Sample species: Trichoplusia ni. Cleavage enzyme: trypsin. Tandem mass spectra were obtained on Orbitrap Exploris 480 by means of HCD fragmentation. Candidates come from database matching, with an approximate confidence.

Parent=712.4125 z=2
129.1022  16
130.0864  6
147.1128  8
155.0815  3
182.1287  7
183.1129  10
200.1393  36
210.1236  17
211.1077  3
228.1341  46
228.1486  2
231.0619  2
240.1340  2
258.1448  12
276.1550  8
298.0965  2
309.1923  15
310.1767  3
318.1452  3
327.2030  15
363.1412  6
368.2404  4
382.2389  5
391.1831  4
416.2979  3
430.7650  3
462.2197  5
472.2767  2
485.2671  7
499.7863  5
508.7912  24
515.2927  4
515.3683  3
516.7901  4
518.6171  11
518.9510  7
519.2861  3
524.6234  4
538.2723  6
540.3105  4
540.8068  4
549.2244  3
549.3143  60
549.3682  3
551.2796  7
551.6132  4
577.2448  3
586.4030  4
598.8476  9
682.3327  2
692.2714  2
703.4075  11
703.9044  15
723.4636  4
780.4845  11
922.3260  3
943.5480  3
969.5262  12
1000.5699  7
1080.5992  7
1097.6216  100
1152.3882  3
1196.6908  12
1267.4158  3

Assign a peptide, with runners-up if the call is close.
QVVPGYGHAVLRK
Estimated probability: 0.99
Alternatives: none close

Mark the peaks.
mz,ion
147.1128,y1
416.2979,y3
515.3683,y4
586.4030,y5
723.4636,y6
780.4845,y7
943.5480,y8
472.2767,y8(2+)
1000.5699,y9
1097.6216,y10
549.3143,y10(2+)
1196.6908,y11
598.8476,y11(2+)
228.1341,b2
327.2030,b3
129.1022,y1-H2O
130.0864,y1-NH3
1080.5992,y10-NH3
540.8068,y10-NH3(2+)
210.1236,b2-H2O
211.1077,b2-NH3
309.1923,b3-H2O
310.1767,b3-NH3
200.1393,a2
703.4075,precursor-H2O(2+)
703.9044,precursor-NH3(2+)
155.0815,internal PG
318.1452,internal PGY

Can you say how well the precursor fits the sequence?
Computed m/z 712.4121, giving +0.6 ppm error.

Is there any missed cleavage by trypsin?
Missed sites: 1, after R12.

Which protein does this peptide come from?
Citrate synthase (LOC113496076, A0A7E5VS57), residues 342 to 354.

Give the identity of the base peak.
You are looking at y10 at m/z 1097.6216, which corresponds to the last 10 residues (PGYGHAVLRK), charge 1+.